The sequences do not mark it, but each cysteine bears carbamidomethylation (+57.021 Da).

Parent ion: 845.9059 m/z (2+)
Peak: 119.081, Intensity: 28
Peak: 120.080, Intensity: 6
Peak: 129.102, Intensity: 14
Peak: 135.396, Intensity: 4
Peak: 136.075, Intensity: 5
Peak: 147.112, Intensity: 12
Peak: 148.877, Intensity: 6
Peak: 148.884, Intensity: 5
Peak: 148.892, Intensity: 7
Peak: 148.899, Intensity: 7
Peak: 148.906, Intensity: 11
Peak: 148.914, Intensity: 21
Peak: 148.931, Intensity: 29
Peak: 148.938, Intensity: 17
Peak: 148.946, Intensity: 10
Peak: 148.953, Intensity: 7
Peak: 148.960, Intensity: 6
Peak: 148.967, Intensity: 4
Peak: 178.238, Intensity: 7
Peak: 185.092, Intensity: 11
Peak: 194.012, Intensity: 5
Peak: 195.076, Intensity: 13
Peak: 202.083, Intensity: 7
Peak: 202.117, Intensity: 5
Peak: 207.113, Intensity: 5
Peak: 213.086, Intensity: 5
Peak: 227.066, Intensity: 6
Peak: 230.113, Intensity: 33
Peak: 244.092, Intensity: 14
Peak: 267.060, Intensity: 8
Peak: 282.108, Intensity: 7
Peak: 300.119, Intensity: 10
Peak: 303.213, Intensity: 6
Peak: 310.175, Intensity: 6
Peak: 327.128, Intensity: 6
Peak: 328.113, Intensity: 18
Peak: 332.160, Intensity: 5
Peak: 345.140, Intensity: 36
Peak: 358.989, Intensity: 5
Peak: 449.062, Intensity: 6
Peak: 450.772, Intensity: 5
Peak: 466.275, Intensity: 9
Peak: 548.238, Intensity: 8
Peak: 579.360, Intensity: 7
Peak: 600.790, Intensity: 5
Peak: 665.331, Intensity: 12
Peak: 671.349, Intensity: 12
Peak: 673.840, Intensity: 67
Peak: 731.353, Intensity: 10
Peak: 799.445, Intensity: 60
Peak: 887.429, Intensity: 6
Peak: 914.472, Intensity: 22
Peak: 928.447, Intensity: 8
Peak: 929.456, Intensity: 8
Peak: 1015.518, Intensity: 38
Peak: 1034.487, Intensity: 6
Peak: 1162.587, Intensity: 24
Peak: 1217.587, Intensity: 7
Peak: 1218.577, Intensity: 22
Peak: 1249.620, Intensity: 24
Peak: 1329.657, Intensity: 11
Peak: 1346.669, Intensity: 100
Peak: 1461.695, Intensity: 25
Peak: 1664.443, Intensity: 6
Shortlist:
- TQDPSFTN[Deamidated]GYIYRK, probability 99%
Molecular formula: C76H111N19O25; Theoretical neutral mass: 1689.7999 Da; Mass error: -1.5 ppm; Intensity explained: 65%; Bonds covered: 11 of 13; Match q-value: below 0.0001; Order not shown by the fragments: T1-Q2, G9-Y10
Assignments: 120.080 immonium F; 129.102 y1-H2O; 136.075 immonium Y; 147.112 y1; 185.092 int PS; 202.117 a2; 213.086 b2-NH3; 230.113 b2; 244.092 int QD; 282.108 int DPS-H2O; 300.119 int DPS; 303.213 y2; 327.128 b3-H2O; 328.113 b3-NH3; 332.160 int PSF; 345.140 b3; 466.275 y3; 548.238 int PSFTN[Deamidated]; 579.360 y4; 665.331 y11-NH3(2+); 673.840 y11(2+); 731.353 y12(2+); 799.445 y6; 914.472 y7; 1015.518 y8; 1162.587 y9; 1249.620 y10; 1346.669 y11; 1461.695 y12

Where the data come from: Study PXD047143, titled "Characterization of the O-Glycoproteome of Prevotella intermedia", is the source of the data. Organism of origin: Prevotella intermedia ATCC 25611 = DSM 20706. Recorded for this sample: strain: ATCC 25611. Enzymatic digestion was performed using trypsin. MS used: Orbitrap Fusion Lumos.